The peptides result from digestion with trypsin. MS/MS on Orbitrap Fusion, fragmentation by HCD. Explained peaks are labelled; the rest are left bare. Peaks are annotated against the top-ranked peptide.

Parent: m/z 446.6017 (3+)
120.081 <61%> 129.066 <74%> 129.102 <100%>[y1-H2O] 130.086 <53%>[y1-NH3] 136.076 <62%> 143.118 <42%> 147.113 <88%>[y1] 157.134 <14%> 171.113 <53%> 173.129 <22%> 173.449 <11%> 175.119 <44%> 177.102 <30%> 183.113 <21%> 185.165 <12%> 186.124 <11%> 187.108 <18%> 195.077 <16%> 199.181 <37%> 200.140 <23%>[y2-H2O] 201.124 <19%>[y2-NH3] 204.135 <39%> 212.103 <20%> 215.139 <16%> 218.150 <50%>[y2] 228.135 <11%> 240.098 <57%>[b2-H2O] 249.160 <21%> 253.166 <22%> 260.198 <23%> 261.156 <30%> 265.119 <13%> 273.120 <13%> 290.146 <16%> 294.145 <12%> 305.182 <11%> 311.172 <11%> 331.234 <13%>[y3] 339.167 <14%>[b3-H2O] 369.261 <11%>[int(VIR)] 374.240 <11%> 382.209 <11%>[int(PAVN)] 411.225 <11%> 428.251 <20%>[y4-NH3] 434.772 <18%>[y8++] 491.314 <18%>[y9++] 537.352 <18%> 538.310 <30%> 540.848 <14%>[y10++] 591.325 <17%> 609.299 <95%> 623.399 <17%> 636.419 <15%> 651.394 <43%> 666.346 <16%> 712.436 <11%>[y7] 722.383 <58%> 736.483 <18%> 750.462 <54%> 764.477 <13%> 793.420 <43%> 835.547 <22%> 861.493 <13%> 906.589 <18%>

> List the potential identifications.
EQVIRPAVNLAK, probability 0.99

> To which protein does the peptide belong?
Glutathione hydrolase proenzyme (ggt, D5REI2), residues 177 to 188.